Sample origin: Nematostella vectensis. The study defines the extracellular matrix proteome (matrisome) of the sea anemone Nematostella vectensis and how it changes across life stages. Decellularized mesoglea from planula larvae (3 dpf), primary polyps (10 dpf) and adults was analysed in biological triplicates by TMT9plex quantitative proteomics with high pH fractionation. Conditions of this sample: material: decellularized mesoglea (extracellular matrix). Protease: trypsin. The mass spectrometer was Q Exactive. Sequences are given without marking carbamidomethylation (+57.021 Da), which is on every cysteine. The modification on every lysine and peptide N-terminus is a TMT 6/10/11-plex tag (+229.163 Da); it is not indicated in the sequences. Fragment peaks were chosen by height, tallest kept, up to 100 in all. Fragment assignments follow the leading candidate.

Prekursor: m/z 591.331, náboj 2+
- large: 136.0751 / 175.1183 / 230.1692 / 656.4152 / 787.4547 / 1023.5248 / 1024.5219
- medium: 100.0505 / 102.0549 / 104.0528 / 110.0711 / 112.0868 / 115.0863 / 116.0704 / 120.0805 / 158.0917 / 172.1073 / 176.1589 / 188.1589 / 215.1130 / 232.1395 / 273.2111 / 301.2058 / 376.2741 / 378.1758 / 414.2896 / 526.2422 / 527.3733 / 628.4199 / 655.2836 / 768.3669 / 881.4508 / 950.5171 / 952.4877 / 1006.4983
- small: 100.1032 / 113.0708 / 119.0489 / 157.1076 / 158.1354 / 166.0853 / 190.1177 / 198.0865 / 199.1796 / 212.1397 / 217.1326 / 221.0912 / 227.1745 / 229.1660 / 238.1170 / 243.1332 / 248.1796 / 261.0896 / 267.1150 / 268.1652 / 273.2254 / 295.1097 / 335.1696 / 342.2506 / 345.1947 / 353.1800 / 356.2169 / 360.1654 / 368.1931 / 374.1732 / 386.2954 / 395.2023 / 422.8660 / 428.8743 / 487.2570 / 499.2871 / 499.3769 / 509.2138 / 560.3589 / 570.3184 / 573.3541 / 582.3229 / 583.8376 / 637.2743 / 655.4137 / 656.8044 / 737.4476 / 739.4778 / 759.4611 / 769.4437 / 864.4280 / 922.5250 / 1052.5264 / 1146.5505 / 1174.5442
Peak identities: 175.1183 y1 +R, 232.1395 y2 +G, 395.2023 y3 +Y, 526.2422 y4 +M, 655.2836 y5 +E, 768.3669 y6 +L, 881.4508 y7 +L, 301.2058 b1 +A, 414.2896 b2 +L, 527.3733 b3 +L, 656.4152 b4 +E, 787.4547 b5 +M, 950.5171 b6 +Y, 157.1076 y1-H2O, 158.0917 y1-NH3, 215.1130 y2-NH3, 378.1758 y3-NH3, 509.2138 y4-NH3, 637.2743 y5-H2O, 864.4280 y7-NH3, 769.4437 b5-H2O, 273.2111 a1, 386.2954 a2, 499.3769 a3, 628.4199 a4, 759.4611 a5, 922.5250 a6, 582.3229 p-H2O(2+), 199.1796 int(LL-CO), 221.0912 int(YG), 227.1745 int(LL), 243.1332 int(LE), 261.0896 int(EM), 267.1150 int(MY-CO), 295.1097 int(MY), 356.2169 int(LLE), 374.1732 int(LEM), 487.2570 int(LLEM), 102.0549 Imm-E, 104.0528 Imm-M, 112.0868 Imm-R-NH3, 136.0751 Imm-Y, 230.1692 cleaved tag
Leading candidate: ALLEMYGR
Assignment confidence: 99%
Mods: only the fixed ones
Calculated mass: 1180.6477 Da
Backbone bonds with an ion: 7 of 7
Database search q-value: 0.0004